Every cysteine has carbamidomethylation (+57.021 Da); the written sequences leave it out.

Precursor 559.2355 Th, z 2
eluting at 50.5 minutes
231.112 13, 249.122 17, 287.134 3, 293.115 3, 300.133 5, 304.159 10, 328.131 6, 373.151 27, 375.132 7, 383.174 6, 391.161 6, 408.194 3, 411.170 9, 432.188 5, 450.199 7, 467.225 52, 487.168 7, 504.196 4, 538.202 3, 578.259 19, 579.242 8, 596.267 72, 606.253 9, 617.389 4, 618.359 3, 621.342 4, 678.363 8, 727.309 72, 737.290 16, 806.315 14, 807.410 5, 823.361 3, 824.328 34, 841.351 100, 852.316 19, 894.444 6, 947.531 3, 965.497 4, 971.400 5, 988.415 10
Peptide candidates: {"EFNMEYER": 0.99}
Calculated mass: 1116.4546 Da; Backbone bonds with an ion: 6 of 7; Protein's organism: Schizosaccharomyces pombe; Observed mass: 1116.456 Da
Annotation: 249.122 (a2), 287.134 (y2-17), 293.115 (internal-EY), 304.159 (y2), 373.151 (b3-18), 375.132 (internal-NME), 391.161 (b3), 450.199 (y3-17), 467.225 (y3), 504.196 (b4-18), 578.259 (y4-18), 579.242 (y4-17), 596.267 (y4), 727.309 (y5), 824.328 (y6-17), 841.351 (y6), 971.400 (y7-17), 988.415 (y7)

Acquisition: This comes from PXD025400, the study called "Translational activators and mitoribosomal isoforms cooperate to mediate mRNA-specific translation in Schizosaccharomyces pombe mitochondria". This sample is of Schizosaccharomyces pombe 927 origin. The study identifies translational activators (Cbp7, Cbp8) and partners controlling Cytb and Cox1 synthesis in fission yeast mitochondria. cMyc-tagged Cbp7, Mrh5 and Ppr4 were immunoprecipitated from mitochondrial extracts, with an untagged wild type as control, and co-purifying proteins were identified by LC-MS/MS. The sample: material: mitochondria; extract: anti-cMyc immunoprecipitate. The enzyme used for digestion was trypsin. The peptides were measured on timsTOF Pro.